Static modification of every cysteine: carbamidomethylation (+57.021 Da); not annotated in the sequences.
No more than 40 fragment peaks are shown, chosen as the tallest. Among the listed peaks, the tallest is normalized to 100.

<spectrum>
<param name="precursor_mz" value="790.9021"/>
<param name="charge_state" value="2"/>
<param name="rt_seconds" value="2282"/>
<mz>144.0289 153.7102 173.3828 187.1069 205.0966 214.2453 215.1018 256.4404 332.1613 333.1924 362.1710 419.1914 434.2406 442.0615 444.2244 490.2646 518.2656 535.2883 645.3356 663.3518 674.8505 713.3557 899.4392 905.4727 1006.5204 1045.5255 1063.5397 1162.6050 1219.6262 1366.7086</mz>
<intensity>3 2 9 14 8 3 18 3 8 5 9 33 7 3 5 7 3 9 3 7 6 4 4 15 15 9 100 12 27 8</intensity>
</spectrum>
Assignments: y2 (333.1924), y3 (434.2406), y4 (535.2883), y5 (663.3518), y7 (905.4727), y8 (1006.5204), y9 (1063.5397), y10 (1162.6050), y11 (1219.6262), y12 (1366.7086), b2 (215.1018), b3 (362.1710), b4 (419.1914), b5 (518.2656), y5-H2O (645.3356), y9-H2O (1045.5255), y12-H2O++ (674.8505), a2 (187.1069), a5 (490.2646), internal FG (205.0966)
Assignment: DVFGVGTIEQTTWK
Assignment confidence: high
Modifications: none
Chemical formula: C72H109N17O23
Explained intensity: 88%
Bonds covered: 10 of 13
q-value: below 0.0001
Source protein: Anaerobic glycerol-3-phosphate dehydrogenase subunit C (glpC1, A0A0D8FV79)
Protein positions: 266-279
Taxon: Ferrimicrobium acidiphilum
Neutral mass: 1579.790 Da
Peptide ends: one end was not made by the enzyme
Stretches of unproven order: D1-V2, I8-E9, W13-K14

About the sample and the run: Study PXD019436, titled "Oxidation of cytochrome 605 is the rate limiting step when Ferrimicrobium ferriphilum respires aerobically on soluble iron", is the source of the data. Sample source (organism): Ferrimicrobium acidiphilum DSM 19497. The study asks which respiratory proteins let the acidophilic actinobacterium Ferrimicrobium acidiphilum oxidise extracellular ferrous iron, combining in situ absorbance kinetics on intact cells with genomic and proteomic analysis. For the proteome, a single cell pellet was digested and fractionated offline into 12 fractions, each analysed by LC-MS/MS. Experimental condition: strain: DSM 19497; material: cells. The proteins underwent trypsin digestion. Instrument = Orbitrap Fusion; fragmentation = HCD.